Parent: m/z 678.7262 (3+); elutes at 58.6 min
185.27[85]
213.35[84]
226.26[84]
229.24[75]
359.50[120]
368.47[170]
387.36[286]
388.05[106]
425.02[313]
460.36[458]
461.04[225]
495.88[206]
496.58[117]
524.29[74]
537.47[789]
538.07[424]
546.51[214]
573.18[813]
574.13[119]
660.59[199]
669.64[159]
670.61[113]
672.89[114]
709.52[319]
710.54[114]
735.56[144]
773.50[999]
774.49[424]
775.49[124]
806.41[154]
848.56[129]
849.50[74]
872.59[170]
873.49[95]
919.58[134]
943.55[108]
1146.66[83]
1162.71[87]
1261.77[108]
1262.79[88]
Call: RHAIVSAIAATAVPALVM[+15.9949]AR
ID confidence: probable
Chemical formula: C89H156N28O24S
Calculated monoisotopic mass: 2033.1568 Da
Explained intensity: 69%
Bond coverage: 7 of 19
Stretches of unproven order: R1-A7, P14-R20
Peak annotations:
y2-17	229.24
b7^2+	368.47
y7^2+	387.36
b8^2+	425.02
b9^2+ or b4-18	460.36
b10^2+	495.88
b11-18^2+	537.47
b11^2+	546.51
b12-18^2+	573.18
precursor-18^3+	672.89
b7	735.56
y7	773.50
y7 13C	774.49
b8	848.56
b8 13C	849.50
y8	872.59
y8 13C	873.49
b9	919.58
y9	943.55
b12	1162.71
b13	1261.77
b13 13C	1262.79

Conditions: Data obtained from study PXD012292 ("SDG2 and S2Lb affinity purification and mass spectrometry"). The sample was sourced from Arabidopsis thaliana. Digested with trypsin. Acquisition was done on Orbitrap Fusion. Fragment masses are of low resolution, good to about 0.5 m/z.